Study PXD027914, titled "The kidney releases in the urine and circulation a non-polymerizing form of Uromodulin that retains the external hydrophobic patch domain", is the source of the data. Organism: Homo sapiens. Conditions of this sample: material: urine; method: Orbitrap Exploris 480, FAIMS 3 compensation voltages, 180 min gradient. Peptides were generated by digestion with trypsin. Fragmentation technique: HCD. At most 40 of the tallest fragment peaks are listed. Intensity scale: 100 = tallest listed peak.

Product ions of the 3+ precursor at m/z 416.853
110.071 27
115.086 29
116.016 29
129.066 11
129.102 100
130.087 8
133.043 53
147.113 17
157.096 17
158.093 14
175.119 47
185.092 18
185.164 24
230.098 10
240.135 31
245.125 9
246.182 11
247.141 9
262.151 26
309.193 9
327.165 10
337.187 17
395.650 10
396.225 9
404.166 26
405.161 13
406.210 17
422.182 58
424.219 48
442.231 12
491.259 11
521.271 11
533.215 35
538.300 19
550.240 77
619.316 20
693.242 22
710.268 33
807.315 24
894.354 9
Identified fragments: 550.240 -> y4 | 422.182 -> y3 | 133.043 -> Imm-C(cam) | 424.219 -> b4-H2O | 175.119 -> y1 | 533.215 -> y4-NH3 | 710.268 -> y5 | 240.135 -> b2-H2O | 404.166 -> y6²⁺ | 262.151 -> y2 | 807.315 -> y6 | 693.242 -> y5-NH3 | 185.092 -> internal PS | 157.096 -> internal PS-CO | 337.187 -> b3-H2O | 158.093 -> y1-NH3 | 442.231 -> b4 | 521.271 -> b5-H2O | 395.650 -> y6-NH3²⁺ | 894.354 -> y7 | 245.125 -> y2-NH3
Candidate peptides:
1. EKPSPC(cam)QC(cam)SR	high, 99%
Mods: carbamidomethylation on C6 and carbamidomethylation on C8 | Formula: C48H81N17O18S2 | Share of listed intensity explained: 61% | Cleavages seen: 7 of 9 | Source protein: Trefoil factor 2 (TFF2, Q03403) | Observed mass: 1247.537 Da | Stretches of unproven order: E1-P3